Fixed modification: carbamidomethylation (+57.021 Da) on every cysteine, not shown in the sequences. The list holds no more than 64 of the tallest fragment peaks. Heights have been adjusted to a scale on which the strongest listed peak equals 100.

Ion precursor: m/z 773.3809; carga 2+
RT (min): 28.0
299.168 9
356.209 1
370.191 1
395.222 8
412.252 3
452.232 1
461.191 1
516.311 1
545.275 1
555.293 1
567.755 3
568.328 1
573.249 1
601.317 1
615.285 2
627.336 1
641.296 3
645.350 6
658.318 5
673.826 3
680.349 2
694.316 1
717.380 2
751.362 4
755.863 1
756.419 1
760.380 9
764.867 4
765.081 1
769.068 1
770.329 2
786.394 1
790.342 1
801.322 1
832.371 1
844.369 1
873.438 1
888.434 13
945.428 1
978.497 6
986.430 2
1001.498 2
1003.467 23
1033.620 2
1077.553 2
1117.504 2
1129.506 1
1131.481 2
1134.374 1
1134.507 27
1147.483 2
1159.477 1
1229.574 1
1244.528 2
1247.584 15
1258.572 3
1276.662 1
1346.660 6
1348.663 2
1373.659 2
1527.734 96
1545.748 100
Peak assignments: 516.311 (y4), 645.350 (y5 +E), 760.380 (y6 +D), 888.434 (y7 +Q), 1003.467 (y8 +D), 1134.507 (y9 +M), 567.755 (y9++), 1247.584 (y10 +L), 1346.660 (y11 +V), 673.826 (y11++), 299.168 (b3 +QAV), 412.252 (b4 +L), 658.318 (b6 +MD), 786.394 (b7 +Q), 1159.477 (b10 +DEE), 1258.572 (b11 +V), 627.336 (y5-H2O), 986.430 (y8-NH3), 1229.574 (y10-H2O), 615.285 (y10-H2O++), 395.222 (b4-NH3), 641.296 (b6-NH3), 764.867 (prec-NH3++), 1545.748 (prec)
Potential peptides:
* QAVLMDQDEEVLR - almost certain
Theoretical neutral mass: 1544.7505 Da | Backbone bonds with an ion: 10 of 12 | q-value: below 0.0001 | Precursor neutral mass: 1544.747 Da

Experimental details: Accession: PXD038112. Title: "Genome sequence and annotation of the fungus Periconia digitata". The sample was prepared from Periconia digitata. Recorded for this sample: strain: Y3 (CNCM I-4278); material: mycelium. Peptides were generated by digestion with trypsin. Recorded on timsTOF Pro.